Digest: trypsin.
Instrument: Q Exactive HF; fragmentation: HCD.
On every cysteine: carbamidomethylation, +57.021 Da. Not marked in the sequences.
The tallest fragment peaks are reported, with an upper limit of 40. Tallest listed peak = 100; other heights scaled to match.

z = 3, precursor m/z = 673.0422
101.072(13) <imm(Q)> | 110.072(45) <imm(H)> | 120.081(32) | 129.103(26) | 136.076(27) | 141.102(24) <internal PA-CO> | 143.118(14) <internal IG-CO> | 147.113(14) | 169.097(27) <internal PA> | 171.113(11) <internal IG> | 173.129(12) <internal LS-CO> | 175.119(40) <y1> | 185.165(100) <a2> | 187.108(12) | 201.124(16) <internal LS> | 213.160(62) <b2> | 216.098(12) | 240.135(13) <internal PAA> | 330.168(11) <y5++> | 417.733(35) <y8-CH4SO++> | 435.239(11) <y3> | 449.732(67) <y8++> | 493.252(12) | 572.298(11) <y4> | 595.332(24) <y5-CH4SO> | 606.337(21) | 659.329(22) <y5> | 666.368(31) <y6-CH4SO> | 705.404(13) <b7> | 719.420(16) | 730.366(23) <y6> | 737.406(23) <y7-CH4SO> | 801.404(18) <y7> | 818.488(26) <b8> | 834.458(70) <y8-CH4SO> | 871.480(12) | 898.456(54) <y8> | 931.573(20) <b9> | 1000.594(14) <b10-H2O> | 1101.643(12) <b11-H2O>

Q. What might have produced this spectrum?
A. {"LVIGQHGLLSTPAASHIM[Oxidation]R": "99%"}